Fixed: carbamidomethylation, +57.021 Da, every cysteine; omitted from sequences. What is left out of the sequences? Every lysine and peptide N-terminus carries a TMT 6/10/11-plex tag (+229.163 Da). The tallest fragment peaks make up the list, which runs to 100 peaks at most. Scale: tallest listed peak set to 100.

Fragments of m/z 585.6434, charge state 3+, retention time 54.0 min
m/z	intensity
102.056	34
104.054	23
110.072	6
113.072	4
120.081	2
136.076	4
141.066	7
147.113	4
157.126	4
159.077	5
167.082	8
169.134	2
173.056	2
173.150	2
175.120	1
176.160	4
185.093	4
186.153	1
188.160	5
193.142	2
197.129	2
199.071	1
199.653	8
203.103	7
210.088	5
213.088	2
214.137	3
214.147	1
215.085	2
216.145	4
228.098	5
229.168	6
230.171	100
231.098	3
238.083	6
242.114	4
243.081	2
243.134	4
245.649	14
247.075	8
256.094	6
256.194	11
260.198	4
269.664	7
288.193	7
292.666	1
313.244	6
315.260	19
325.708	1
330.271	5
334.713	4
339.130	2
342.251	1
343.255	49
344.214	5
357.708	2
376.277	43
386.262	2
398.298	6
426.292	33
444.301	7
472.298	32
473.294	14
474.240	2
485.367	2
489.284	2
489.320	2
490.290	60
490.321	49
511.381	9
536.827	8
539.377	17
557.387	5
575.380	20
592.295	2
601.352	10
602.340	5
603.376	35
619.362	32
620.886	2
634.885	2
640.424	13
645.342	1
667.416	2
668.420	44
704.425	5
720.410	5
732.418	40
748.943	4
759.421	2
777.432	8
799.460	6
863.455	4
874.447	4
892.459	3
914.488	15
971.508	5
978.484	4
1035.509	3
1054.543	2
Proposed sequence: LM[Oxidation]IEMDGTENK
Chance of being right: 0.99
Calculated monoisotopic mass: 1753.8996 Da
Precursor error: +5.0 ppm
Share of listed intensity explained: 72%
Cleavages seen: 10 of 10
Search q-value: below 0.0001
Ions assigned:
imm E 102.06
imm M 104.05
internal GT-H2O 141.07
internal GT 159.08
internal DG 173.06
internal TE-CO 203.10
internal TE-H2O 213.09
whole tag 230.17
internal TE 231.10
internal IE 243.13
internal MD 247.08
a1 315.26
b1 343.26
y1 376.28
b2-CH4SO 426.29
y2-NH3 473.29
b2 490.29
y2 490.32
b3-CH4SO 539.38
a3 575.38
y3-H2O 601.35
y3-NH3 602.34
b3 603.38
y3 619.36
b4-CH4SO 668.42
a4 704.43
y4 720.41
b4 732.42
y5-H2O 759.42
y5 777.43
b5-CH4SO 799.46
b5 863.46
y6-H2O 874.45
y6 892.46
b6-CH4SO 914.49
b7-CH4SO 971.51
b6 978.48
b7 1035.51

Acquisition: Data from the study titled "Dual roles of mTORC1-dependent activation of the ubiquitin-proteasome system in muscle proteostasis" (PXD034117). Sample from Mus musculus. Recorded for this sample: material: skeletal muscle. The proteins had been digested by trypsin. The mass spectrometer was Q Exactive HF.